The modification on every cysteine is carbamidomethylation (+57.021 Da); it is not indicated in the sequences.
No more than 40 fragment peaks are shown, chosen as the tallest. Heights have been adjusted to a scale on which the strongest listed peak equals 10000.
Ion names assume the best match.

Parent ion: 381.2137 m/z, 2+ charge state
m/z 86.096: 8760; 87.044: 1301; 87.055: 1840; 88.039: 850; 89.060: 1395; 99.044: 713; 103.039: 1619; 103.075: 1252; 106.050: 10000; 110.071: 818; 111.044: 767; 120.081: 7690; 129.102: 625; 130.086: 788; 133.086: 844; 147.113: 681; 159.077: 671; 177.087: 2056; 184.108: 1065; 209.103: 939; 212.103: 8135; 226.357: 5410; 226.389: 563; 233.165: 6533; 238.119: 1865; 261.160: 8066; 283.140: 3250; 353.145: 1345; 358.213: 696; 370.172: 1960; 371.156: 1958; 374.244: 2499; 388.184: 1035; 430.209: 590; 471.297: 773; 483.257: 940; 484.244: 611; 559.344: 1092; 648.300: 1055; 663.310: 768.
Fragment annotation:
y(1) +S	106.050
y(2) +A	177.087
y(4) +PN	388.184
b(2) +FL	261.160
b(3) +I	374.244
b(4) +P	471.297
y(1)-H2O	88.039
y(2)-H2O	159.077
y(4)-H2O	370.172
y(4)-NH3	371.156
y(5)-H2O	483.257
y(5)-NH3	484.244
a(2)	233.165
internal PN-CO	184.108
internal PN	212.103
internal PNA	283.140
imm. L/I	86.096
imm. N	87.055
imm. F	120.081
Best match: FLIPNAS
Confidence in the match: confident, 98%
Elemental formula: C36H56N8O10 | Calculated mass: 760.4119 Da | Matched intensity: 73% | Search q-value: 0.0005 | From protein: 14-3-3 protein zeta/delta (YWHAZ, P63104) | Position in protein: 104-110 | Measured neutral mass: 760.413 Da | Cleavage: one end was not made by the enzyme

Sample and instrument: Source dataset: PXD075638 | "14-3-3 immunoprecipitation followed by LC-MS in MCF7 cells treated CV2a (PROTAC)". Taxon: Homo sapiens. Pan-14-3-3 antibody immunoprecipitation from 1 mg lysate on protein A/G magnetic beads, on-bead trypsin digestion, C18 desalting; nanoLC C18 50 cm, 68 min gradient, Orbitrap Exploris 480, DDA HCD positive mode. Sample conditions: strain: MCF7; material: cells; extract: pan-14-3-3 immunoprecipitation. The enzyme used for digestion was trypsin. Measured on Orbitrap Exploris 480 (HCD).